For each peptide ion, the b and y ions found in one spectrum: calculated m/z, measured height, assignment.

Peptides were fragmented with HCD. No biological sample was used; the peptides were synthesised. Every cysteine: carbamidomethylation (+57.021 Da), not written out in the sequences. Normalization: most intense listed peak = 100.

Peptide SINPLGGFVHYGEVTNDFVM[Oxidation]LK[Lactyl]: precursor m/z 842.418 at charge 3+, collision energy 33
110.071 26 y1++
201.123 100 b2
240.130 13 y3++
315.166 45 b3
412.219 7 b4
820.885 24 y13++
843.418 9 b16++
972.464 14 y16++
1000.975 38 y17++
1057.517 18 y18++
1106.043 42 y19++
1340.640 25 y11
1503.704 16 y12
1640.762 11 y13

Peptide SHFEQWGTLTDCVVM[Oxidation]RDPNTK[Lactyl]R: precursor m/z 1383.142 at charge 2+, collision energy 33
175.119 9 y1
225.098 10 b2
372.167 6 b3
501.209 7 b4
629.268 5 b5
687.378 100 y5
815.347 4 b6
1302.575 8 b11

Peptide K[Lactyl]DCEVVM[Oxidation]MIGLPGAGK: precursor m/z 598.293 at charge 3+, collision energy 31
138.089 3 y3++
147.113 100 y1
204.134 8 y2
238.594 8 b3++
275.171 12 y3
316.150 11 b2
332.193 16 y4
429.246 90 y5
542.330 30 y6
545.293 79 y11++
659.349 15 y13++
712.435 8 y8
795.372 2 b14++
843.476 21 y9
990.511 1 y10
1251.542 1 b10

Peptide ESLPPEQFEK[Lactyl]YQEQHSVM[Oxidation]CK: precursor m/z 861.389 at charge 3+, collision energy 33
147.113 100 y1
217.082 66 b2
928.441 41 b8
1138.512 41 b18++

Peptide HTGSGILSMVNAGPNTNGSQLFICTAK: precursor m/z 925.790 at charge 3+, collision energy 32
147.113 52 y1
218.150 38 y2
239.114 58 b2
240.118 4 y4++
296.135 13 b3
319.198 42 y3
383.167 1 b4
479.228 100 y4
534.281 5 y9++
553.273 5 b6
592.312 33 y5
619.814 1 y11++
666.357 9 b7
739.381 55 y6
804.396 1 y15++
852.465 6 y7
884.429 2 b9
1055.506 13 y20++
1067.555 5 y9
1092.529 1 b22++
1124.577 1 y10
1240.617 2 y24++
1269.128 3 y25++
1322.652 2 b14

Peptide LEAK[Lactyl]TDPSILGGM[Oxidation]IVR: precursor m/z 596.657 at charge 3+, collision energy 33
175.119 74 y1
243.134 18 b2
267.657 2 y4++
274.187 6 y2
314.171 3 b3
381.221 8 y7++
387.271 6 y3
414.211 15 b7++
514.287 20 b4
534.307 3 y4
591.328 15 y5
615.335 10 b5
648.350 100 y6
730.362 42 b6
761.434 51 y7
827.415 2 b7
874.518 5 y8
914.447 20 b8
1027.531 10 b9

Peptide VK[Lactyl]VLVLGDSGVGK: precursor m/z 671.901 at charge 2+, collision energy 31
147.113 14 y1
204.134 14 y2
300.192 100 b2
303.203 5 y3
360.224 7 y4
362.752 1 b6++
399.260 51 b3
447.256 22 y5
512.344 13 b4
562.283 7 y6
570.337 1 b11++
611.413 4 b5
619.305 30 y7
622.366 1 y12++
724.497 1 b6
732.389 42 y8
831.457 32 y9
944.541 38 y10
1043.609 41 y11
1243.726 1 y12